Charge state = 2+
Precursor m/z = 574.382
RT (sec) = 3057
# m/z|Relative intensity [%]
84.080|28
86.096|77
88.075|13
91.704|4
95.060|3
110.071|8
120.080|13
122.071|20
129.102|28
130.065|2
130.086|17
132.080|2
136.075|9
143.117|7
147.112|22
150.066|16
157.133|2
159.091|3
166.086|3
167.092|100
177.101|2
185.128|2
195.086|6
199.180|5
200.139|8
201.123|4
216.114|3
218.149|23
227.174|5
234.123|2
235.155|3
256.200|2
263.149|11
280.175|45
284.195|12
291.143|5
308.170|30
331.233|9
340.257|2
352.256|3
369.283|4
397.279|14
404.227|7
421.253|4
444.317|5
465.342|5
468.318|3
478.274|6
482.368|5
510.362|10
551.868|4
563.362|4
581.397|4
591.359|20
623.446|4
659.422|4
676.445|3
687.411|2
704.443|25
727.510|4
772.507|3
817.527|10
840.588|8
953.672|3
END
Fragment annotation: imm K-NH3 at 84.080, imm L/I at 86.096, imm H at 110.071, y1-H2O at 129.102, y1-NH3 at 130.086, y1 at 147.112, int. IA-CO at 157.133, a1 at 167.092, int. IA at 185.128, b1 at 195.086, int. LL-CO at 199.180, y2-H2O at 200.139, y2-NH3 at 201.123, y2 at 218.149, int. LL at 227.174, a2 at 280.175, int. LLG at 284.195, b2 at 308.170, y3 at 331.233, int. LLL at 340.257, int. LLGL at 397.279, b3 at 421.253, y4 at 444.317, b4 at 478.274, a5 at 563.362, b5 at 591.359, a6 at 676.445, b6 at 704.443, y7 at 727.510, b7 at 817.527, y8 at 840.588, y9 at 953.672
ID: [+57.0215]-HLLGLLLIAK 75% or H[+57.0215]LLGLLLIAK 15%
The peaks do not settle the modification site.

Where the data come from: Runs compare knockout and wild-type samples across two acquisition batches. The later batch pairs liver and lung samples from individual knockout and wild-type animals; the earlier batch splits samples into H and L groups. Peptides were generated by digestion with trypsin. Tandem mass spectra were obtained by HCD.